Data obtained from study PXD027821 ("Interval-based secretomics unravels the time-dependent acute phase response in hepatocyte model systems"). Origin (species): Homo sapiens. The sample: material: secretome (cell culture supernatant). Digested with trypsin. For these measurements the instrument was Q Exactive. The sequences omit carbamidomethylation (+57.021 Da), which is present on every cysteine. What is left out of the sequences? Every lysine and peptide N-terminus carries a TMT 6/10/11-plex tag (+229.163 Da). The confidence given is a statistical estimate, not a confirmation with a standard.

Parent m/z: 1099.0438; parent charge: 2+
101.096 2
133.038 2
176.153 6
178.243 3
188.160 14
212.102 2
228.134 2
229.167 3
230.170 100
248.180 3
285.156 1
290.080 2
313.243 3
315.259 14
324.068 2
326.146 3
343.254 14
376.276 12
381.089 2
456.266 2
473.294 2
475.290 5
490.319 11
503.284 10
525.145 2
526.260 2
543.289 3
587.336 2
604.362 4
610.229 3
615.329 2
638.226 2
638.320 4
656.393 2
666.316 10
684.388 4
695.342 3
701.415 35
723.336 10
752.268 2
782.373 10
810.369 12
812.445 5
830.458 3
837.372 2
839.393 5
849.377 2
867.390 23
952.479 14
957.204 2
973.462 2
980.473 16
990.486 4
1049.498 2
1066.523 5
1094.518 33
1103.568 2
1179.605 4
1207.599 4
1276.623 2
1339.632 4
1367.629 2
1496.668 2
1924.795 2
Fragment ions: 376.28 (y(1) +K), 490.32 (y(2) +N), 604.36 (y(3) +N), 701.42 (y(4) +P), 830.46 (y(5) +E), 990.49 (y(6) +C), 1103.57 (y(7) +L), 343.25 (b(1) +L), 503.28 (b(2) +C), 666.32 (b(3) +M[Dioxidation]), 723.34 (b(4) +G), 810.37 (b(5) +S), 867.39 (b(6) +G), 980.47 (b(7) +L), 1094.52 (b(8) +N), 1207.60 (b(9) +L), 1367.63 (b(10) +C), 1496.67 (b(11) +E), 473.29 (y(2)-NH3), 587.34 (y(3)-NH3), 684.39 (y(4)-NH3), 812.45 (y(5)-H2O), 973.46 (y(6)-NH3), 543.29 (y(7)-H2O++), 839.39 (y(13)-NH3++), 849.38 (b(6)-H2O), 315.26 (a(1)), 475.29 (a(2)), 638.32 (a(3)), 695.34 (a(4)), 782.37 (a(5)), 952.48 (a(7)), 1066.52 (a(8)), 1179.61 (a(9)), 1339.63 (a(10)), 212.10 (int(PN)), 228.13 (int(LN)), 285.16 (int(GLN)), 290.08 (int(CE)), 324.07 (int(CM[Dioxidation])), 326.15 (int(PNN)), 381.09 (int(CM[Dioxidation]G)), 230.17 (intact tag)
Likeliest peptide: LCM[Dioxidation]GSGLNLCEPNNK (0.90)
Chemical formula: C84[13C]8H155N23[15N]2O30S3; Calculated monoisotopic mass: 2196.0743 Da; Mass error: -0.6 ppm; Protein's organism: Homo sapiens